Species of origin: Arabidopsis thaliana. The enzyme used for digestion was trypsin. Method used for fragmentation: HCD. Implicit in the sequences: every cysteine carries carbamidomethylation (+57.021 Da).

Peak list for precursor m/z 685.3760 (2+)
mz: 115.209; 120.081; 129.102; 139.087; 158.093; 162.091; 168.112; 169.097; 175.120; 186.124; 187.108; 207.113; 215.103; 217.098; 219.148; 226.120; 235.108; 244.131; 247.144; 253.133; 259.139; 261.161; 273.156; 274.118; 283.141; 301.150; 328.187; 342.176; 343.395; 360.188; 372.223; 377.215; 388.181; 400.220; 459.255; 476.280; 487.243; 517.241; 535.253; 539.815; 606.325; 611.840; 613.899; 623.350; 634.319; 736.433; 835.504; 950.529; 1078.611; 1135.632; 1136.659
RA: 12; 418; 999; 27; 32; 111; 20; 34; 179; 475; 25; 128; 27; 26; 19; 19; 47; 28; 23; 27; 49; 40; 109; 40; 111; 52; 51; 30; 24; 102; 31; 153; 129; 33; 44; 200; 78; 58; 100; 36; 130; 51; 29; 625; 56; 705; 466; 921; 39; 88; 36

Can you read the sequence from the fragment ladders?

From precursor m/z 685.3760 and charge 2+, the neutral mass comes to 1368.737 Da.

Series: y; read from: C-terminus; start: water plus a proton (19.018):
y1 175.120: +156.102 = R
y3 377.215: +202.095 = a mass that would fit A + M, or T + T
y4 476.280: +99.065 = V
y5 623.350: +147.070 = F
y6 736.433: +113.083 = L/I
y7 835.504: +99.071 = V
y8 950.529: +115.025 = D
y9 1078.611: +128.082 = K
y10 1135.632: +57.021 = G
Going from the last y ion to the whole peptide (MH+): 234.11 = a mass that would fit A + Y, or F + S, or H + P

Here is the b series, read from the N-terminus and starting from a proton (1.007):
b2 235.108: +234.101 = a mass that would fit A + Y, or F + S, or H + P
b ion 535.253: +300.145 = an unresolved gap
b ion 634.319: +99.066 = V

Partial sequence: [234.101]GKDVLFV[202.095]R. Any L could be I.

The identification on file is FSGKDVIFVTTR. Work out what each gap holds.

FS accounts for the 234.101 gap (calc. 234.100).
TT accounts for the 202.095 gap (calc. 202.095).
Calculated mass 1368.740 Da; observed 1368.737 Da.

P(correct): 0.99
Peak assignments:
y8: 950.53
y6: 736.43
y5: 623.35
internal GK: 186.12
y7: 835.50
Imm-F: 120.08
y4: 476.28
y1: 175.12
y3: 377.22
y5-NH3: 606.33
internal SGKD: 388.18
a2: 207.11
internal SGK: 273.16
y3-NH3: 360.19
b5: 535.25
y10: 1135.63
b5-H2O: 517.24
b6: 634.32
internal GKD: 301.15
internal DVI: 328.19
y11^2: 611.84
y2-NH3: 259.14
b2: 235.11
y4-NH3: 459.26
internal IF: 261.16
b3-H2O: 274.12
y9: 1078.61
y9^2: 539.82
internal GKDV: 400.22
y1-NH3: 158.09
internal KD: 244.13
internal DV: 215.10
b2-H2O: 217.10
internal DV-CO: 187.11
internal FV: 247.14
internal FV-CO: 219.15